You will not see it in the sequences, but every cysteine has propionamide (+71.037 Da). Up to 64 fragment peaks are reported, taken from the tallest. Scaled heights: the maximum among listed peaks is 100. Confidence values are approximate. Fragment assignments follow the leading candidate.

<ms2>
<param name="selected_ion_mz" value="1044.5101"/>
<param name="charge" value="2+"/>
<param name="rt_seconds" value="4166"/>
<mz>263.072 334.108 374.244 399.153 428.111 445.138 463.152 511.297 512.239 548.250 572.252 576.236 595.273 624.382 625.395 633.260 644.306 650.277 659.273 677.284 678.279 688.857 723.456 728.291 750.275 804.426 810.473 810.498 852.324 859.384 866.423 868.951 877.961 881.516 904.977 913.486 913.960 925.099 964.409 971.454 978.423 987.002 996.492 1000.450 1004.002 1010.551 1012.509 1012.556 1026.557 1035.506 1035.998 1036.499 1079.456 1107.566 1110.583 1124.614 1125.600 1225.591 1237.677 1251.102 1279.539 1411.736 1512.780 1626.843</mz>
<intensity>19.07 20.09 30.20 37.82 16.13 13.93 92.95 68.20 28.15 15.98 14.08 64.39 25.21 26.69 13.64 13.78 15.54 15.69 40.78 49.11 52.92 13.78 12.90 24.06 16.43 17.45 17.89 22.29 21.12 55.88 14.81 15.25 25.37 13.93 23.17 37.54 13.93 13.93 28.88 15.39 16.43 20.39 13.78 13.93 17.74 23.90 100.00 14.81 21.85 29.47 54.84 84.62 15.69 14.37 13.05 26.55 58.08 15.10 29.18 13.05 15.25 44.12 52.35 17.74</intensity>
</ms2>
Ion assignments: {"y3": 374.244, "y4": 511.297, "y5": 624.382, "y6": 723.456, "y7": 810.473, "y8": 881.516, "y9": 1010.551, "y10": 1124.614, "y11": 1237.677, "y12": 1411.736, "y13": 1512.780, "y15²⁺": 877.961, "y16²⁺": 913.486, "y17²⁺": 987.002, "b2": 263.072, "b3": 334.108, "b4": 463.152, "b5": 576.236, "b6": 677.284, "b8": 964.409, "b17²⁺": 971.454, "y10-NH3": 1107.566, "y14-H2O²⁺": 804.426, "y15-H2O²⁺": 868.951, "y16-NH3²⁺": 904.977, "b4-CH4SO": 399.153, "b4-H2O": 445.138, "b5-CH4SO": 512.239, "b6-H2O": 659.273, "parent-CH4SO²⁺": 1012.509, "parent-H2O²⁺": 1035.506, "parent-NH3²⁺": 1035.998, "parent-NH3²⁺ 13C": 1036.499}
What it could be:
  DM(ox)AELTCLNEASVLHNLK, almost certain
Chemical formula: C87H146N24O31S2; Calculated mass: 2087.0027 Da; Intensity explained: 65%; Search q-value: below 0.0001; Specificity: one end was not made by the enzyme; Residues whose order the peaks leave open: N16-L17

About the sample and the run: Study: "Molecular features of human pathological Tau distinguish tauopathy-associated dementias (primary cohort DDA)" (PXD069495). The specimen is from Homo sapiens. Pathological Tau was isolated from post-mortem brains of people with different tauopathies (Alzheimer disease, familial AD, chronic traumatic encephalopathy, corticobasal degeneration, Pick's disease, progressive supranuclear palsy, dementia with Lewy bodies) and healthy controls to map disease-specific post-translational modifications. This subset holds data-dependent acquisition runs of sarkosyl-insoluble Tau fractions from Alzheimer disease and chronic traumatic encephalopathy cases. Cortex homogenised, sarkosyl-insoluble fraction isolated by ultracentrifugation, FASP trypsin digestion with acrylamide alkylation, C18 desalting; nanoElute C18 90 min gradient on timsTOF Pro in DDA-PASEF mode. Sample details: material: cerebral cortex; clinical group: chronic traumatic encephalopathy; extract: sarkosyl-insoluble fraction. Enzymatic digestion was performed using trypsin. Source instrument: timsTOF Pro.